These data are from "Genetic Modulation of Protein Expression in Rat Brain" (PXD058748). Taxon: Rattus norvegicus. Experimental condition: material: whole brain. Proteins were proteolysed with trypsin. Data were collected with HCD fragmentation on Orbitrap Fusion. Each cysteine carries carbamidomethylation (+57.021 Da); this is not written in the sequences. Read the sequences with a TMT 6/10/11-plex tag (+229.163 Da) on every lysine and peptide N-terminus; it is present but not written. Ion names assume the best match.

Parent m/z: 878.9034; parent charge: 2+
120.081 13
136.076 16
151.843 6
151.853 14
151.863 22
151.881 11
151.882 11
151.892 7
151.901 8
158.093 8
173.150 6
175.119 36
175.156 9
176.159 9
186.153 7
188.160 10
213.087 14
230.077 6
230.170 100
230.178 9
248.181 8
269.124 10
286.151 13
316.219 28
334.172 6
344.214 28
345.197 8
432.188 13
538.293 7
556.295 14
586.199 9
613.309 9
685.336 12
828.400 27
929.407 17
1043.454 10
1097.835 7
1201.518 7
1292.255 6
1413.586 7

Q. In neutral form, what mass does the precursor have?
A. 1755.792 Da, obtained as 2 × (m/z − 1.00728).

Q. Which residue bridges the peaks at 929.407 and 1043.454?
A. The interval measures 114.047 and matches asparagine (N), residue mass 114.043.

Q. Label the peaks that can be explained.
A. 230.170 (tag ion); 175.119 (y1); 316.219 (a1); 344.214 (b1); 828.400 (y6); 929.407 (b6); 136.076 (immonium Y); 556.295 (b3); 213.087 (internal-PD); 120.081 (immonium F); 286.151 (y2-NH3); 685.336 (b4); 1043.454 (b7); 613.309 (y4); 586.199 (internal-PDEED); 158.093 (y1-NH3); 1201.518 (y9); 1413.586 (y11); 230.077 (internal-DN)

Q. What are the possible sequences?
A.
  NPDEEDNTFYQR - very high, 99%